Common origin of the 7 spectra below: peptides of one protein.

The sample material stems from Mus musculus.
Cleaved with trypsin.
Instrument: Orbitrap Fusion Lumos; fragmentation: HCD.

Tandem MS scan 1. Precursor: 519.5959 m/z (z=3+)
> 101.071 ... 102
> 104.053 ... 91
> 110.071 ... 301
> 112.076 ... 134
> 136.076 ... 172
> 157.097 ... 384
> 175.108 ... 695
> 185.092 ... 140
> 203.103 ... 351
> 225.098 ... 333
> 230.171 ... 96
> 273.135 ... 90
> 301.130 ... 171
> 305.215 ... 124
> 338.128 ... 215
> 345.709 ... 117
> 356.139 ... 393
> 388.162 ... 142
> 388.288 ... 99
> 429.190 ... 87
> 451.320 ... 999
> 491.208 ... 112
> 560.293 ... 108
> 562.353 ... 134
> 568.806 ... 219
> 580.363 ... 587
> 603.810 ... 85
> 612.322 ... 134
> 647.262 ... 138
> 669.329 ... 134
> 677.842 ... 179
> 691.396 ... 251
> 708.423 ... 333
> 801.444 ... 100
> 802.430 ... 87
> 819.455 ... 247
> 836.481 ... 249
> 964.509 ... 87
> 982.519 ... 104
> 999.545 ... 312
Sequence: TTMSHYQQEK[TMTpro] [very strong]
Fragment ions: 101.071 is imm Q | 104.053 is imm M | 110.071 is imm H | 136.076 is imm Y | 175.108 is a2 | 185.092 is b2-H2O | 203.103 is b2 | 225.098 is internal SH | 273.135 is internal HY-CO | 301.130 is internal HY | 305.215 is cleaved tag | 338.128 is internal MSH-H2O | 345.709 is y3-H2O++ | 356.139 is internal MSH | 388.162 is internal SHY | 429.190 is internal HYQ | 451.320 is y1 | 560.293 is y6-NH3++ | 562.353 is y2-H2O | 568.806 is y6++ | 580.363 is y2 | 603.810 is y7-NH3++ | 612.322 is y7++ | 669.329 is y8-NH3++ | 677.842 is y8++ | 691.396 is y3-NH3 | 708.423 is y3 | 819.455 is y4-NH3 | 836.481 is y4 | 982.519 is y5-NH3 | 999.545 is y5

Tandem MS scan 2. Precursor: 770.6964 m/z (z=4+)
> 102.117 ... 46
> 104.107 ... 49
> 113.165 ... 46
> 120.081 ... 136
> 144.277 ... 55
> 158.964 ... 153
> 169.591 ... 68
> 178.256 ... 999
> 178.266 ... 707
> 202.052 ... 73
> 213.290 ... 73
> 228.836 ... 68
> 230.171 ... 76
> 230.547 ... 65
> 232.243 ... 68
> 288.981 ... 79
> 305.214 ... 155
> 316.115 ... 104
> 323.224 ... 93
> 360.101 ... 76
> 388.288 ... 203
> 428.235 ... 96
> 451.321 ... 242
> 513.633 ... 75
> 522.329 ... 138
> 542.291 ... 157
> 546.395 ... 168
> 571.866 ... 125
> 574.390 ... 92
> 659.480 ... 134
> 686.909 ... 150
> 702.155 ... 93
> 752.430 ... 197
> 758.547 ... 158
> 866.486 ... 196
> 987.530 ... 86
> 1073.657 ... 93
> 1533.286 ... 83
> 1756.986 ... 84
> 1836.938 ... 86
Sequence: LK[TMTpro]LVDEAFQDLMTEVC[Carbamidomethyl]K[TMTpro]K[TMTpro] [strong]
Fragment ions: 120.081 is imm F | 305.214 is cleaved tag | 316.115 is internal DEA | 451.321 is y1 | 522.329 is y3++ | 546.395 is b2 | 571.866 is y4++ | 659.480 is b3 | 686.909 is y6++ | 752.430 is y7++ | 758.547 is b4 | 866.486 is y9++ | 1073.657 is b7

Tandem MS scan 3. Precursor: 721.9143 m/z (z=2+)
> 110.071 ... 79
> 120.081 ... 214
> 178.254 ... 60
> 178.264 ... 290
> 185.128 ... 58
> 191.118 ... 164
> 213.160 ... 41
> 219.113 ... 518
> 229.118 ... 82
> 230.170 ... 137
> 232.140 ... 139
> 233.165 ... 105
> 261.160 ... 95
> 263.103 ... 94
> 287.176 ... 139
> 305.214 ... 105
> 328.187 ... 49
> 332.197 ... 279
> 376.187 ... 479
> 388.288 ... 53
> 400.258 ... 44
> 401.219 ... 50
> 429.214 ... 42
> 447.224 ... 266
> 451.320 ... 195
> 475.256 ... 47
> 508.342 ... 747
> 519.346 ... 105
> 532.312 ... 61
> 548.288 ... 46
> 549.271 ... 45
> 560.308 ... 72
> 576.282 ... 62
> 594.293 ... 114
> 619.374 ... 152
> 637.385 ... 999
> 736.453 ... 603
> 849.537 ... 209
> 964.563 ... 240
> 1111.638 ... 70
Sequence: FALFDLVEGK[TMTpro] [very strong]
Fragment ions: 120.081 is imm F | 185.128 is internal AL | 191.118 is a2 | 213.160 is internal LV | 219.113 is b2 | 229.118 is internal DL | 233.165 is internal LF-CO | 261.160 is internal LF | 263.103 is internal FD | 305.214 is cleaved tag | 328.187 is internal DLV | 332.197 is b3 | 376.187 is internal LFD | 447.224 is internal ALFD | 451.320 is y1 | 475.256 is internal FDLV | 508.342 is y2 | 576.282 is b5-H2O | 594.293 is b5 | 619.374 is y3-H2O | 637.385 is y3 | 736.453 is y4 | 849.537 is y5 | 964.563 is y6 | 1111.638 is y7

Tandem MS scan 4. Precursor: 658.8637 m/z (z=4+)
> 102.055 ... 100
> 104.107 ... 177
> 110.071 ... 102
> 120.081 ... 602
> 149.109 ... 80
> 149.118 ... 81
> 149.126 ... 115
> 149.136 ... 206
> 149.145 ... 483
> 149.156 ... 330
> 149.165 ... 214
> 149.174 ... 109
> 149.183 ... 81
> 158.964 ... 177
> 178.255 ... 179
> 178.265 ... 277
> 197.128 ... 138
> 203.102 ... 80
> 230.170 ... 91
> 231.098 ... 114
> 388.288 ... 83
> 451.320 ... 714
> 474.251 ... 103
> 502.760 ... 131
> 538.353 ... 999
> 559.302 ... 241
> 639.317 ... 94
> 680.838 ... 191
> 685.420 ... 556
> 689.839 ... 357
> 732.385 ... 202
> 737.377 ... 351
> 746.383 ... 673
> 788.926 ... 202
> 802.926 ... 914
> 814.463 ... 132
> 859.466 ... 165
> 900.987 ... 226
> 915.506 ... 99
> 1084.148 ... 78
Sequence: HDFK[TMTpro]DGIC[Carbamidomethyl]TLLITEFSK[TMTpro] [very strong]
Fragment ions: 102.055 is imm E | 110.071 is imm H | 120.081 is imm F | 203.102 is internal TE-CO | 231.098 is internal TE | 451.320 is y1 | 474.251 is b5++ | 502.760 is b6++ | 538.353 is y2 | 559.302 is b7++ | 639.317 is b8++ | 680.838 is b9-H2O++ | 685.420 is y3 | 689.839 is b9++ | 737.377 is b10-H2O++ | 746.383 is b10++ | 802.926 is b11++ | 814.463 is y4 | 859.466 is b12++ | 900.987 is y13++ | 915.506 is y5

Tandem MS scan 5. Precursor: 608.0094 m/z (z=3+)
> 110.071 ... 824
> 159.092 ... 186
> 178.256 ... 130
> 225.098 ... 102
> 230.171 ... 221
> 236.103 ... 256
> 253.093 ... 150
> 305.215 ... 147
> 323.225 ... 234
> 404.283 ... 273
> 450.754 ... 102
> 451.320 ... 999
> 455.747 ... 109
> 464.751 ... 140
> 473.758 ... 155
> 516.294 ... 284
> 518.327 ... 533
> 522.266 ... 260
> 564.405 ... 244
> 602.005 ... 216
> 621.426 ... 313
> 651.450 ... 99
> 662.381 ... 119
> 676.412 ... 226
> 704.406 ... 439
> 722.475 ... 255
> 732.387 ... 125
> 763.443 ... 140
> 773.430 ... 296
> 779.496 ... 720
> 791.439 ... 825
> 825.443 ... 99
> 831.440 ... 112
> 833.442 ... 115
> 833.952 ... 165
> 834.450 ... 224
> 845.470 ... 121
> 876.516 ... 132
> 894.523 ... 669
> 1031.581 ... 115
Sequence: [TMTpro]-VNWSHN[Deamidated]GTGIK[TMTpro] [very strong]
Fragment ions: 110.071 is imm H | 159.092 is imm W | 225.098 is internal SH | 253.093 is internal HN[Deamidated] | 305.215 is cleaved tag | 404.283 is b1 | 451.320 is y1 | 455.747 is b5-H2O++ | 464.751 is b5++ | 516.294 is y7++ | 518.327 is b2 | 522.266 is b6++ | 564.405 is y2 | 602.005 is prec-H2O+++ | 621.426 is y3 | 676.412 is a3 | 704.406 is b3 | 722.475 is y4 | 763.443 is a4 | 773.430 is b4-H2O | 779.496 is y5 | 791.439 is b4 | 876.516 is y6-H2O | 894.523 is y6 | 1031.581 is y7

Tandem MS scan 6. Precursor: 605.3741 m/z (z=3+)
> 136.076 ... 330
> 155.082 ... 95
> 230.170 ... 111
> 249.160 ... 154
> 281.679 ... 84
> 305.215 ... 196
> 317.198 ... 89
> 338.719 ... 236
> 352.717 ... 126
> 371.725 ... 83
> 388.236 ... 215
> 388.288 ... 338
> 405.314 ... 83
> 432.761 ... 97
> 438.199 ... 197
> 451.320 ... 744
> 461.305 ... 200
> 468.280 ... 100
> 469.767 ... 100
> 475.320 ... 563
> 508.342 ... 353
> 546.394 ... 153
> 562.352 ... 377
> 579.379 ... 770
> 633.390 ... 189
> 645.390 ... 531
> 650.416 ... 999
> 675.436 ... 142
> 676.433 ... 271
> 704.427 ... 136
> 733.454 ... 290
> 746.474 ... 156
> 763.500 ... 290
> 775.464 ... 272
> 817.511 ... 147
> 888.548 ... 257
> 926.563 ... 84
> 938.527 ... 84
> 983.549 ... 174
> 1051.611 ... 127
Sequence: IK[TMTpro]EAAAYIAQK[TMTpro] [very strong]
Fragment ions: 136.076 is imm Y | 281.679 is y2-NH3++ | 305.215 is cleaved tag | 317.198 is y3-NH3++ | 451.320 is y1 | 546.394 is b2 | 562.352 is y2-NH3 | 579.379 is y2 | 633.390 is y3-NH3 | 650.416 is y3 | 675.436 is b3 | 704.427 is internal K[TMTpro]EAA | 746.474 is b4 | 763.500 is y4 | 817.511 is b5 | 888.548 is b6 | 926.563 is y5 | 1051.611 is b7

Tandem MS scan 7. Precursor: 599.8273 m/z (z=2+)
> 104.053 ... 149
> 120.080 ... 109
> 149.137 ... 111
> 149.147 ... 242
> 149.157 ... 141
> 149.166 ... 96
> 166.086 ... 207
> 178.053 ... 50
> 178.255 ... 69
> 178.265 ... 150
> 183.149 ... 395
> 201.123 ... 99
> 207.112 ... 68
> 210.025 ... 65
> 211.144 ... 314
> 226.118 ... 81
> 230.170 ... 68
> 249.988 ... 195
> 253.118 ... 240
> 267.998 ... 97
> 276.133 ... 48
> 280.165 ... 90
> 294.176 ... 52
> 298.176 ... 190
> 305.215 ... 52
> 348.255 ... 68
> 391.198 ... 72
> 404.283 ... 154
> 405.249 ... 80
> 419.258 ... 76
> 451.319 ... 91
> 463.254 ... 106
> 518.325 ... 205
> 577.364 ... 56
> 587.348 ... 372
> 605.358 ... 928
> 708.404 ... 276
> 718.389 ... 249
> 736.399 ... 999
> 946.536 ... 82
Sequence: [TMTpro]-GGVSMPLSF [very strong]
Fragment ions: 104.053 is imm M | 120.080 is imm F | 166.086 is y1 | 183.149 is internal PL-CO | 201.123 is internal LS | 211.144 is internal PL | 253.118 is y2 | 280.165 is internal PLS-H2O | 298.176 is internal PLS | 305.215 is cleaved tag | 419.258 is b2 | 463.254 is y4 | 518.325 is b3 | 577.364 is a4 | 587.348 is b4-H2O | 605.358 is b4 | 708.404 is a5 | 718.389 is b5-H2O | 736.399 is b5 | 946.536 is b7

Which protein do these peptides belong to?
Myomesin-1 (Myom1, Q62234).